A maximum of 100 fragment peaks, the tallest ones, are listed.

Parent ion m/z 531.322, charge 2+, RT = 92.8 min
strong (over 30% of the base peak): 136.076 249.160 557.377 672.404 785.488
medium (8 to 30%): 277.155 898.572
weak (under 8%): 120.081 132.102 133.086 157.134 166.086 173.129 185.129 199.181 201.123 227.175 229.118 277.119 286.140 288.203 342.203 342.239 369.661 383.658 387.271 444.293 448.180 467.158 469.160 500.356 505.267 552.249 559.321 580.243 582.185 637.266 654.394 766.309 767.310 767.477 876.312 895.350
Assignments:
132.102: y1
500.356: y4
785.488: y7
898.572: y8
277.155: b2
227.175: y2-18
767.477: y7-18
249.160: a2
201.123: int LD-28
229.118: int LD
286.140: int LDG
136.076: imm Y
Assignment: YLDGIVRIL
Confidence in the match: 75%
Alternative assignments: YLDIGVRIL - 15%; IYIDLRGIV - 5%

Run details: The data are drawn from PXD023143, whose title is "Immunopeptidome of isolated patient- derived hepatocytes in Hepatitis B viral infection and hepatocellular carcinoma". The sample under study is from Homo sapiens. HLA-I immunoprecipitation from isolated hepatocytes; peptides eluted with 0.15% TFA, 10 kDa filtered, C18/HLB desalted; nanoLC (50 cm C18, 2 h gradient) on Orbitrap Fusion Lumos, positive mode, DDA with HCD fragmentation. Sample details: extract: HLA-I bound peptides (immunoprecipitation). Sample preparation did not include digestion with a protease. The spectra come from Orbitrap Fusion Lumos, and fragmentation was by HCD.